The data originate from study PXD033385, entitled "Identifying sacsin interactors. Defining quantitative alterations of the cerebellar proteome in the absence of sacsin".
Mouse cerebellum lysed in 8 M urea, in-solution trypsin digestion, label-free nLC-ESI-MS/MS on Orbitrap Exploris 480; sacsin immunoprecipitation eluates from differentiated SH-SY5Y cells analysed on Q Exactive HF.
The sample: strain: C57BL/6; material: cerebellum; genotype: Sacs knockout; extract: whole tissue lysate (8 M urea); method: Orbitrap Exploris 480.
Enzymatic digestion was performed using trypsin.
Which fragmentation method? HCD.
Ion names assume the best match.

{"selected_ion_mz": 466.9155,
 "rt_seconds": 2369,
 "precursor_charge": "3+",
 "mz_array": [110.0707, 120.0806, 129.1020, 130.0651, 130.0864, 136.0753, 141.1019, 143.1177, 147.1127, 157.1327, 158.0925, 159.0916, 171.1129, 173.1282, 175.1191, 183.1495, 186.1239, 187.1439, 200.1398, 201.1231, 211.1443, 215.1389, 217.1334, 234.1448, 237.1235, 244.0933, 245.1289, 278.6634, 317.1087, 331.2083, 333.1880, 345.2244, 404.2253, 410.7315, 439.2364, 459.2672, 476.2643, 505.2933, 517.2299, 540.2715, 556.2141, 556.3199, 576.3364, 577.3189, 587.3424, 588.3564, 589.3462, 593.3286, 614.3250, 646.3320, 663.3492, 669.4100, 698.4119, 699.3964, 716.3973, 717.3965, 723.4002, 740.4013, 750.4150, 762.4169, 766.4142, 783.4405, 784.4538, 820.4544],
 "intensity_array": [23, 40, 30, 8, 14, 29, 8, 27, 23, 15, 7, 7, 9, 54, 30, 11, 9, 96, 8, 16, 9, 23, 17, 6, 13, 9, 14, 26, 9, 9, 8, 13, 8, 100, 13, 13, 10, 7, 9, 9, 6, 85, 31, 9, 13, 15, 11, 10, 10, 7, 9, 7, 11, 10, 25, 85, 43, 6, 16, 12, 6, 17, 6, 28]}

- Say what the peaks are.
  175.1191 is y1 +R, 331.2083 is y3 +GV, 459.2672 is y4 +Q, 556.3199 is y5 +P, 278.6634 is y5++, 669.4100 is y6 +L, 783.4405 is y7 +N, 201.1231 is b2 +SL, 517.2299 is b5 +SDN, 158.0925 is y1-NH3, 766.4142 is y7-NH3, 173.1282 is a2, 317.1087 is SDN internal

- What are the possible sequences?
  SLSDNVNLPQGVR [secure]

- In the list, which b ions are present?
  b2 and b5.

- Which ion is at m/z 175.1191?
  The signal at m/z 175.1191 is annotated y1: the last residue (R), charge 1+.